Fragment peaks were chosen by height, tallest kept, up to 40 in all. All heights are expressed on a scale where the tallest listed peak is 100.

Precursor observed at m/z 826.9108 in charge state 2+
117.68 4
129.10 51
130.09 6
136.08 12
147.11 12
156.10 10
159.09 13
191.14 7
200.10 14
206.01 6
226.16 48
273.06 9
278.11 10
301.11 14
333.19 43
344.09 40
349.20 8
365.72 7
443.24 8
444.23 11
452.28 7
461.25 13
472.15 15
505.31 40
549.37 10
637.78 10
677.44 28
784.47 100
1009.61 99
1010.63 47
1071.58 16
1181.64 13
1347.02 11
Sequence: C(pyrocam)EAQGDPKPLIQWK
Posterior probability: 75%
Observed mass: 1651.807 Da
Annotation: 129.10 = y(1)-H2O; 130.09 = y(1)-NH3; 147.11 = y(1); 159.09 = immonium W; 200.10 = int. AQ; 226.16 = int. PK; 273.06 = b(2); 301.11 = int. QGD; 333.19 = y(2); 344.09 = b(3); 444.23 = y(3)-NH3; 452.28 = int. PLIQ; 461.25 = y(3); 472.15 = b(4); 505.31 = y(8)(2+); 677.44 = int. PKPLIQ; 784.47 = y(6); 1009.61 = y(8)

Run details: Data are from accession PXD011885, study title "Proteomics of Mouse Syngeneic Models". Organism(s): Mus musculus. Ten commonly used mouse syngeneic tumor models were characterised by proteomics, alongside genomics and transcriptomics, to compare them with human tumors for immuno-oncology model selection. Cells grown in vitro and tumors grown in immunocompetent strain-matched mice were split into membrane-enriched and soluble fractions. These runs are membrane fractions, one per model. Conditions of this sample: strain: 4T1; tumor type: breast cancer; extract: membrane-enriched fraction. enzyme=trypsin. Setup: Q Exactive, HCD.